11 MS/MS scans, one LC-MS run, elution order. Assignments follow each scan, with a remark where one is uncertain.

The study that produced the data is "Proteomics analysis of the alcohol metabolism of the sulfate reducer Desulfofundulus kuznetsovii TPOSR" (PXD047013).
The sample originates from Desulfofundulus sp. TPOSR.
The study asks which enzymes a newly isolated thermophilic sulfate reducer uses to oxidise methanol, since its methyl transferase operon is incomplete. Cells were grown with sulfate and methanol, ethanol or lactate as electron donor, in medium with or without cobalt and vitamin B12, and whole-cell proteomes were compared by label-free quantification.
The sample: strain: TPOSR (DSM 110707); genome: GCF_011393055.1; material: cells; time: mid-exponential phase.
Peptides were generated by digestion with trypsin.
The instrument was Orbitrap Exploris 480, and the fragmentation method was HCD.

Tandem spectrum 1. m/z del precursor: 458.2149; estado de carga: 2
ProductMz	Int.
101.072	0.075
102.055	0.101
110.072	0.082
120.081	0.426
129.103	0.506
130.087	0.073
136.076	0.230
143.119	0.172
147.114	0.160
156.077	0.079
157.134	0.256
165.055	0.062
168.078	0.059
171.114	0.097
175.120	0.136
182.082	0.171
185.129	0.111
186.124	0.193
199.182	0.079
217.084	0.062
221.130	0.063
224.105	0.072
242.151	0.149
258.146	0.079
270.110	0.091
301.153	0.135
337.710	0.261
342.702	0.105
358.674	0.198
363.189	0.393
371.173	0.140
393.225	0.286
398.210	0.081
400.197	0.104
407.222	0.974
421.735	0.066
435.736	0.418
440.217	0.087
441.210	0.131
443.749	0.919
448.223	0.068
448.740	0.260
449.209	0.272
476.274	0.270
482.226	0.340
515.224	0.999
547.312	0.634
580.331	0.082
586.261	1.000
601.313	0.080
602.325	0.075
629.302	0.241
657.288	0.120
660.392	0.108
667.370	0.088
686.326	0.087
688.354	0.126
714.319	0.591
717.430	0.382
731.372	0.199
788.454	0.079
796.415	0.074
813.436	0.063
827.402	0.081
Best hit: QGTFGKDY
Probability correct: 60%
Competing matches: another sequence or form, probability 40%
Labelled peaks: 120.081 [immonium F], 482.226 [y(4)], 449.209 [prec-H2O 2+], 629.302 [y(5)], 136.076 [immonium Y], 358.674 [b(7)-H2O 2+], 182.082 [y(1)], 301.153 [b(6)-H2O 2+], 270.110 [b(3)-NH3], 601.313 [b(6)-H2O], 101.072 [a(1)], 168.078 [b(2)-H2O]

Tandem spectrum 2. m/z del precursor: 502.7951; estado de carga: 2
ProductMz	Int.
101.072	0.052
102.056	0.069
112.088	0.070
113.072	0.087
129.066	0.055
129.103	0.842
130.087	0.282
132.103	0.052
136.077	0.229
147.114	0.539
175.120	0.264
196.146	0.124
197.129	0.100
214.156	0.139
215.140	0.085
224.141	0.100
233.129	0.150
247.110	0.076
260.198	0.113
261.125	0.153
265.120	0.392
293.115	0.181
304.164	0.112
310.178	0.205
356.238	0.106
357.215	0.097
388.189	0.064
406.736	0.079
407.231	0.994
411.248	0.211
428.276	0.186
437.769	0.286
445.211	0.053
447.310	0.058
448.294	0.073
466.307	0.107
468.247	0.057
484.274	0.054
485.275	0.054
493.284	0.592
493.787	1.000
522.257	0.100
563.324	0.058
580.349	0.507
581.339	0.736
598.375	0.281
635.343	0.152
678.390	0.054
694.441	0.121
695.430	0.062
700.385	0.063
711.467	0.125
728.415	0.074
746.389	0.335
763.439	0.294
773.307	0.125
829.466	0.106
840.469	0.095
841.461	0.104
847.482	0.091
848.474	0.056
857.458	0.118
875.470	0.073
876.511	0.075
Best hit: QLKLDPYK
Probability correct: 99%
Competing matches: none in contention
Error: +5.4 ppm | Intensity explained: 49% | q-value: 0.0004
Labelled peaks: 493.787 [prec-H2O 2+], 407.231 [y(3)], 129.103 [y(1)-H2O], 147.114 [y(1)], 580.349 [b(5)-H2O], 763.439 [y(6)], 130.087 [y(1)-NH3], 136.077 [immonium Y], 310.178 [y(2)], 261.125 [PY internal], 635.343 [y(5)], 233.129 [PY-CO internal], 214.156 [a(2)], 466.307 [b(4)-NH3], 224.141 [b(2)-H2O], 522.257 [y(4)], 357.215 [KLD internal], 840.469 [b(7)-H2O], 678.390 [b(6)-NH3], 101.072 [a(1)]

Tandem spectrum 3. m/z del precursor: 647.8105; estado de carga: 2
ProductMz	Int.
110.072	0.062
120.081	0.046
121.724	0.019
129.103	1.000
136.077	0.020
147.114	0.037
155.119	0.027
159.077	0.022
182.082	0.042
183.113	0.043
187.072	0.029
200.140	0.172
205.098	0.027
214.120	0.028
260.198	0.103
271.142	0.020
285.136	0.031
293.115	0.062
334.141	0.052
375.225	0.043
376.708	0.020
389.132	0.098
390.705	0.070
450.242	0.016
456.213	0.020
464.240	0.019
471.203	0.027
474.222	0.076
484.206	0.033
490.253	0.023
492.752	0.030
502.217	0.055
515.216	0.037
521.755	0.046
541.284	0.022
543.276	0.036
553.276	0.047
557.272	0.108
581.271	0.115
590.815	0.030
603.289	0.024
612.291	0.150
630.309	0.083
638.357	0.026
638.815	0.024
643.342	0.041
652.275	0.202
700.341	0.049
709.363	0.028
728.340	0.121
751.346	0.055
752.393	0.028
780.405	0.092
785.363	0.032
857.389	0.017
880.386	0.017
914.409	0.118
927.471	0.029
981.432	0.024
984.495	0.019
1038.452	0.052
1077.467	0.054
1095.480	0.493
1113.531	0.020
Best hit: AKGGTEVHFGEY
Probability correct: 99%
Competing matches: none in contention
Error: +5.8 ppm | Intensity explained: 47% | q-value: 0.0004
Labelled peaks: 1095.480 [y(10)], 652.275 [y(5)], 200.140 [b(2)], 612.291 [y(11) 2+], 557.272 [b(11) 2+], 780.405 [b(8)], 390.705 [b(8) 2+], 293.115 [y(2)-H2O], 110.072 [immonium H], 751.346 [y(6)], 1077.467 [y(10)-H2O], 1038.452 [y(9)], 334.141 [FGE internal], 120.081 [immonium F], 183.113 [b(2)-NH3], 182.082 [y(1)], 643.342 [b(7)], 515.216 [y(4)], 285.136 [HF internal], 492.752 [b(10) 2+], 927.471 [b(9)], 187.072 [GE internal], 471.203 [HFGE internal], 205.098 [FG internal], 603.289 [y(11)-H2O 2+], 981.432 [y(8)], 159.077 [GT internal], 136.077 [immonium Y], 1113.531 [b(11)], 464.240 [b(9) 2+], 984.495 [b(10)], 880.386 [y(7)]

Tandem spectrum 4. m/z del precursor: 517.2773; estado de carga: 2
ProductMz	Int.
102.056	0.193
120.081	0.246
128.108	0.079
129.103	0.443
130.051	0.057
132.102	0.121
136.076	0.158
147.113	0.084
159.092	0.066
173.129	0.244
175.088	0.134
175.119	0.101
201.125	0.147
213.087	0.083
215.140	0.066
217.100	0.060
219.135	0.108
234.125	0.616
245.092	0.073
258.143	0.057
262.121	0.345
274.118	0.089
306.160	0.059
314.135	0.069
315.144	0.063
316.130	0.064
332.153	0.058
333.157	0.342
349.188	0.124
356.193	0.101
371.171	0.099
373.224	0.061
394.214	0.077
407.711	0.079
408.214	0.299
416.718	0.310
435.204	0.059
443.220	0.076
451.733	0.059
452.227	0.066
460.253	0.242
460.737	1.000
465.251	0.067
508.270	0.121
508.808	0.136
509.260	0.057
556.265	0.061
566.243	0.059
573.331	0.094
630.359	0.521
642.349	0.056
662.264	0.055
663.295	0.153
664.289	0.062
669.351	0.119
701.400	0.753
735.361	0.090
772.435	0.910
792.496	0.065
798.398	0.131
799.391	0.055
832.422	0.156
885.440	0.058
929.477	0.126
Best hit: NFAAGISPTR
Probability correct: 99%
Competing matches: none in contention
Error: +4.6 ppm | Intensity explained: 47% | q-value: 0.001
Labelled peaks: 772.435 [y(8)], 701.400 [y(7)], 234.125 [a(2)], 630.359 [y(6)], 262.121 [b(2)], 333.157 [b(3)], 120.081 [immonium F], 173.129 [IS-CO internal], 460.253 [y(4)], 201.125 [IS internal], 508.270 [prec-H2O 2+], 356.193 [y(3)-NH3], 175.119 [y(1)], 573.331 [y(5)], 443.220 [y(4)-NH3], 245.092 [b(2)-NH3], 316.130 [b(3)-NH3], 315.144 [b(3)-H2O], 373.224 [y(3)]

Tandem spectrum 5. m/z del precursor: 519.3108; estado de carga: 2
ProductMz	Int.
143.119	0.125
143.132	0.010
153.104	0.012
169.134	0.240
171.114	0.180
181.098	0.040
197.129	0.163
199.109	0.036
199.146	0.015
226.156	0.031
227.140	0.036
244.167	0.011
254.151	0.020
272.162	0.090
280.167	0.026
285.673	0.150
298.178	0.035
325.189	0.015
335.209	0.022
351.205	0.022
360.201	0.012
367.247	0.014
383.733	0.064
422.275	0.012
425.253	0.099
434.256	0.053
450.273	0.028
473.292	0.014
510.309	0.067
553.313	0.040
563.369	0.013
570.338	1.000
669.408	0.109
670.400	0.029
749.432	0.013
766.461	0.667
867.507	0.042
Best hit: GLTPVPIRGQ
Probability correct: 99%
Competing matches: none in contention
Error: +4.0 ppm | Intensity explained: 95% | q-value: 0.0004
Labelled peaks: 570.338 [y(5)], 766.461 [y(7)], 169.134 [PV-CO internal], 171.114 [b(2)], 197.129 [PV internal], 285.673 [y(5) 2+], 143.119 [a(2)], 669.408 [y(6)], 425.253 [y(8)-H2O 2+], 272.162 [b(3)], 510.309 [prec-H2O 2+], 383.733 [y(7) 2+], 434.256 [y(8) 2+], 867.507 [y(8)], 553.313 [y(5)-NH3], 181.098 [TP-H2O internal], 199.109 [TP internal], 298.178 [TPV internal], 450.273 [b(5)-H2O], 280.167 [TPV-H2O internal], 335.209 [y(6) 2+], 351.205 [b(4)-H2O], 254.151 [b(3)-H2O], 367.247 [PIR internal], 563.369 [PVPIR internal], 749.432 [y(7)-NH3], 360.201 [y(3)], 153.104 [b(2)-H2O], 244.167 [a(3)]

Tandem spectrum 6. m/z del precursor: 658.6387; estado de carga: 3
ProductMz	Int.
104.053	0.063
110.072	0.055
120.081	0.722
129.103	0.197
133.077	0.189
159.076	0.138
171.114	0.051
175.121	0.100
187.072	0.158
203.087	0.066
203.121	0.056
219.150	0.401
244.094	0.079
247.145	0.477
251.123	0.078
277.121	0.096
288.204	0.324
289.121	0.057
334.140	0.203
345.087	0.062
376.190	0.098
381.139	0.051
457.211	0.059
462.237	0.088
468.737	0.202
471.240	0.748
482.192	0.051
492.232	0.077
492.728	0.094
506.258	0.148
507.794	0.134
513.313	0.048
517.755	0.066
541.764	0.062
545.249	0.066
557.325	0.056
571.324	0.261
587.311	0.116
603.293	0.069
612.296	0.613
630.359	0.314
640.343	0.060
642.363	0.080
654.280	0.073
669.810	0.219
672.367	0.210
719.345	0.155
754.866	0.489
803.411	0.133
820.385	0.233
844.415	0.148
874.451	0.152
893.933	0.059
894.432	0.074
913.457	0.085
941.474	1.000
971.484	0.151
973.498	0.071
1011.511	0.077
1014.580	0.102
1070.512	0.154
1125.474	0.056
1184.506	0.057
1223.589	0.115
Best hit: DAFMAVDPDHASYYKSR picked at isotope +1
Probability correct: 99%
Competing matches: none in contention
Intensity explained: 36%
Labelled peaks: 120.081 [immonium F], 612.296 [y(10) 2+], 754.866 [y(13) 2+], 820.385 [y(14) 2+], 669.810 [y(11) 2+], 334.140 [b(3)], 187.072 [b(2)], 719.345 [y(12) 2+], 874.451 [y(7)], 506.258 [y(8) 2+], 159.076 [a(2)], 803.411 [y(6)], 1223.589 [y(10)], 175.121 [y(1)], 1011.511 [y(8)], 894.432 [y(15) 2+ 13C], 603.293 [y(10)-H2O 2+], 104.053 [immonium M], 893.933 [y(15) 2+], 110.072 [immonium H]

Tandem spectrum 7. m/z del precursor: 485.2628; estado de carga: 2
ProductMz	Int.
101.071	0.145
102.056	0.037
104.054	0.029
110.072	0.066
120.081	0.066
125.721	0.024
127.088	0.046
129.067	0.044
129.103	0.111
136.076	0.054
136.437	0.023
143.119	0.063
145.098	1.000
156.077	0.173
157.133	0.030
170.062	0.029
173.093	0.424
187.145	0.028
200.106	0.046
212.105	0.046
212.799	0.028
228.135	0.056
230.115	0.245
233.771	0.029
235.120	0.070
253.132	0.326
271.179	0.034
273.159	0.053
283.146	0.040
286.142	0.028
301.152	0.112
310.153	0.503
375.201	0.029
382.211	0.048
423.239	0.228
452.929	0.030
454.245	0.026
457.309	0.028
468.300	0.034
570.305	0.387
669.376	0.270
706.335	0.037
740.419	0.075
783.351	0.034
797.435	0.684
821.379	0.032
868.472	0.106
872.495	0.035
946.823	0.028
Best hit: RGLLNDAGGP
Probability correct: 40%
Competing matches: another sequence or form, probability 60%
Labelled peaks: 797.435 [b(8)], 173.093 [y(2)], 669.376 [b(6)], 230.115 [y(3)], 301.152 [y(4)], 740.419 [b(7)], 212.105 [y(3)-H2O]

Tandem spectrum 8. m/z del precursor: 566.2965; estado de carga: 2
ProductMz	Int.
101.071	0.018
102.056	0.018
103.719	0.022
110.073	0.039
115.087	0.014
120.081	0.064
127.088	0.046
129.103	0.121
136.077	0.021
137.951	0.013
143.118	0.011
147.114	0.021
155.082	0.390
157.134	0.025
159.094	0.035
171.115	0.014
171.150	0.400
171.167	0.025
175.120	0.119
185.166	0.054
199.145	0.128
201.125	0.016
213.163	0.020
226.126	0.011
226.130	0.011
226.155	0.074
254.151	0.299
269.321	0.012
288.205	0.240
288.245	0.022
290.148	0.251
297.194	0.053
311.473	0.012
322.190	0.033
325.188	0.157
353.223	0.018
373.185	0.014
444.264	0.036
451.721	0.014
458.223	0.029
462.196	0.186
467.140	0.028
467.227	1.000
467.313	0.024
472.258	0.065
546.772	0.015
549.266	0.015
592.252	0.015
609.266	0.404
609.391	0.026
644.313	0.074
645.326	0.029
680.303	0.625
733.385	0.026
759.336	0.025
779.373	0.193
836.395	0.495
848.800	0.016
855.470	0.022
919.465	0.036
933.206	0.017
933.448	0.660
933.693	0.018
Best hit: VVPGVAFGDDR
Probability correct: 99%
Competing matches: none in contention
Error: +5.7 ppm | Intensity explained: 80% | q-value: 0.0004
Labelled peaks: 467.227 [y(9) 2+], 933.448 [y(9)], 680.303 [y(6)], 836.395 [y(8)], 609.266 [y(5)], 171.150 [a(2)], 155.082 [PG internal], 254.151 [VPG internal], 290.148 [y(2)], 779.373 [y(7)], 462.196 [y(4)], 325.188 [PGVA internal], 199.145 [b(2)], 175.120 [y(1)], 472.258 [PGVAF internal], 120.081 [immonium F], 127.088 [PG-CO internal], 458.223 [y(9)-H2O 2+], 353.223 [b(4)], 171.115 [VA internal], 143.118 [VA-CO internal]

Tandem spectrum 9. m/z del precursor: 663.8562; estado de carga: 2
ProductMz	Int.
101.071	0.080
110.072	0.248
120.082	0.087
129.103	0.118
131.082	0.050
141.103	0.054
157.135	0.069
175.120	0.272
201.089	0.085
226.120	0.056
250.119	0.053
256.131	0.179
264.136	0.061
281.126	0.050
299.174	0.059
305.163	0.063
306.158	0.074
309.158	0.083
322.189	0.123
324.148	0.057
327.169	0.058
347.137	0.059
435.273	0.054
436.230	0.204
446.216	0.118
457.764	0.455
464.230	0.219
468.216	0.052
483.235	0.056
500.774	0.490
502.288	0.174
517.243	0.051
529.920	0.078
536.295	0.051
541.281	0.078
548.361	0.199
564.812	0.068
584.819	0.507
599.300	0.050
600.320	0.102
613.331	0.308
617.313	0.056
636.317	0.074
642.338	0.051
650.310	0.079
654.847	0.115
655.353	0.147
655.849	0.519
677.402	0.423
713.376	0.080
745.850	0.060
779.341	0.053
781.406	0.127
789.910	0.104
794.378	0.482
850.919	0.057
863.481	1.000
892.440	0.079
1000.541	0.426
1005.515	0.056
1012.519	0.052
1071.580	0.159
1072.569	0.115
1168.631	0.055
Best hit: TGPAHWELIFR
Probability correct: 99%
Competing matches: none in contention
Error: +7.4 ppm | Intensity explained: 63% | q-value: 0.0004
Labelled peaks: 863.481 [y(6)], 584.819 [y(9) 2+], 500.774 [y(7) 2+], 1000.541 [y(7)], 677.402 [y(5)], 613.331 [y(10) 2+], 175.120 [y(1)], 110.072 [immonium H], 464.230 [b(5)], 436.230 [a(5)], 548.361 [y(4)], 256.131 [b(3)], 1071.580 [y(8)], 655.353 [prec-H2O 2+ 13C], 322.189 [y(2)], 446.216 [b(5)-H2O], 654.847 [prec-H2O 2+], 120.082 [immonium F], 309.158 [b(4)-H2O], 650.310 [b(6)], 892.440 [b(8)], 306.158 [PAH internal], 305.163 [y(2)-NH3], 299.174 [a(4)], 327.169 [b(4)], 324.148 [HW internal], 226.120 [GPA internal], 1005.515 [b(9)], 1168.631 [y(9)], 435.273 [y(3)], 536.295 [y(8) 2+], 131.082 [a(2)]

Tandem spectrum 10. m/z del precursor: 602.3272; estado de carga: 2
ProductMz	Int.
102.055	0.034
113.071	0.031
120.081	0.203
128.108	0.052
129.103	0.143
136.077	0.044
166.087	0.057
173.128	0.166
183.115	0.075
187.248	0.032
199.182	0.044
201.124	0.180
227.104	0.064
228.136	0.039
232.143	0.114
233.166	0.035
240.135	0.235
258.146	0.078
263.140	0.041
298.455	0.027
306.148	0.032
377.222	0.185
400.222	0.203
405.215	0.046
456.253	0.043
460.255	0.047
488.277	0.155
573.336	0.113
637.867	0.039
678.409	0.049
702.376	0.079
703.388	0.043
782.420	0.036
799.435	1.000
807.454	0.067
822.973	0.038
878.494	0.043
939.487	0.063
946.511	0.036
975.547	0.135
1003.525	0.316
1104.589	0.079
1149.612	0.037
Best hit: VTGFPEILDGR
Probability correct: 99%
Competing matches: none in contention
Error: +8.6 ppm | Intensity explained: 72% | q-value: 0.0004
Labelled peaks: 799.435 [y(7)], 1003.525 [y(9)], 240.135 [b(3)-H2O], 400.222 [y(7) 2+], 120.081 [immonium F], 377.222 [a(4)], 201.124 [b(2)], 173.128 [a(2)], 232.143 [y(2)], 573.336 [y(5)], 702.376 [y(6)], 1104.589 [y(10)], 258.146 [b(3)], 183.115 [b(2)-H2O], 227.104 [PE internal], 460.255 [y(4)], 405.215 [b(4)], 946.511 [y(8)], 102.055 [immonium E], 306.148 [TGF internal]

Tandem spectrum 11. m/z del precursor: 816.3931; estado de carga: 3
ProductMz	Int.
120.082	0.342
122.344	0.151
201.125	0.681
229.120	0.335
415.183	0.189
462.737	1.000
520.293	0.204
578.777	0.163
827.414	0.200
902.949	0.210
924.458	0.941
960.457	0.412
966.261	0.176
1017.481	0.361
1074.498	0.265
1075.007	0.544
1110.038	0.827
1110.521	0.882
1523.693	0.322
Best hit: DIADLDYERDLGFPGSYPFTR
Probability correct: 90%
Competing matches: none in contention
Error: +5.5 ppm | Intensity explained: 90% | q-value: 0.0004
Labelled peaks: 462.737 [y(8) 2+], 924.458 [y(8)], 1110.521 [y(10)-H2O], 1110.038 [y(19) 2+], 201.125 [a(2)], 1075.007 [y(18) 2+ 13C], 960.457 [y(16) 2+], 120.082 [immonium F], 229.120 [b(2)], 1523.693 [b(13)], 1074.498 [y(18) 2+], 902.949 [y(15) 2+], 520.293 [y(4)], 827.414 [y(7)], 415.183 [b(4)]